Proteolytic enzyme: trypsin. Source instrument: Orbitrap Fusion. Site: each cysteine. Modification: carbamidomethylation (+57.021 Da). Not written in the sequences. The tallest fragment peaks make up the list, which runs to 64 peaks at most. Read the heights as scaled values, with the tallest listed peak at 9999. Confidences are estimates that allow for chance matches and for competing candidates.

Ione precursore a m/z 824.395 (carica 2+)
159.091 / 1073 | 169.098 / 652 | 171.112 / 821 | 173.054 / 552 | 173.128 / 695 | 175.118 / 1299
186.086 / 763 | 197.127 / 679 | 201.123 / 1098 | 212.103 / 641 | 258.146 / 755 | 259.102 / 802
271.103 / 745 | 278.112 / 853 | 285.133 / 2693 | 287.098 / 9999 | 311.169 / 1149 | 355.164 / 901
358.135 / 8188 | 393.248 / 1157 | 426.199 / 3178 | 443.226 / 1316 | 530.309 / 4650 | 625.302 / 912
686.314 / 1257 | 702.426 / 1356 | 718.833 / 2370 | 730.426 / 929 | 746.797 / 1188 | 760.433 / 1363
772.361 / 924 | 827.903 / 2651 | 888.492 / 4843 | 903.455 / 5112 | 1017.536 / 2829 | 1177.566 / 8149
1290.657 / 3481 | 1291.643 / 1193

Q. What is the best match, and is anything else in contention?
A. DGNALCEGTTVHFVK (prob. 99%)

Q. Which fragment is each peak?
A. b2 at 173.05 | int(TV-CO) at 173.13 | int(NA) at 186.09 | int(TV) at 201.12 | a3 at 259.10 | int(HF) at 285.13 | b3 at 287.10 | b4 at 358.14 | y3 at 393.25 | y4 at 530.31 | y6 at 730.43 | y8 at 888.49 | y9 at 1017.54 | y10 at 1177.57 | y11 at 1290.66

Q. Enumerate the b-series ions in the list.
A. b2, b3 and b4.